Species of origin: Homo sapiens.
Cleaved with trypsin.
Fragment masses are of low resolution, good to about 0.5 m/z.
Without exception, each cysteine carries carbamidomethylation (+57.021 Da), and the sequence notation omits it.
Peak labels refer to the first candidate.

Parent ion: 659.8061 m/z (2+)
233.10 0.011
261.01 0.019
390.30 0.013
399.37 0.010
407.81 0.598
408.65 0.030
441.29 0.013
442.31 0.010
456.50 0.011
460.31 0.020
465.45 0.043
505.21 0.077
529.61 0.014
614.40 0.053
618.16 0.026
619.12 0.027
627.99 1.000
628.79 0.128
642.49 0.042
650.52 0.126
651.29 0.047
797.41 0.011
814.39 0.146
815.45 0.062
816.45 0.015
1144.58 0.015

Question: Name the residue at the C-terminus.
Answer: R = arginine.

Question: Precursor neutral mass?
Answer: Subtract 1.00728 from the m/z and multiply the result by 2: 1317.598 Da.

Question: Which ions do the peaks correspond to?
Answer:
- y(6) 2+, 407.81
- y(3), 460.31
- y(7) 2+, 465.45
- b(4), 505.21
- parent-H2O 2+, 650.52
- y(6), 814.39
- y(6) isotope, 815.45
- b(9), 1144.58

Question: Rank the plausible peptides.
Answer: M(+15.99)LEDPQERER
Conf.: 99%

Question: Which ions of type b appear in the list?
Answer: b4 and b9.

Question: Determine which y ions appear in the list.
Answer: y3, y6 and y7.

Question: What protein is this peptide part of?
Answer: Probable ATP-dependent RNA helicase DDX23 (DDX23, Q9BUQ8), residues 205 to 214.

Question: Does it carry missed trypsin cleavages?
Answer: Missed after R8; count 1.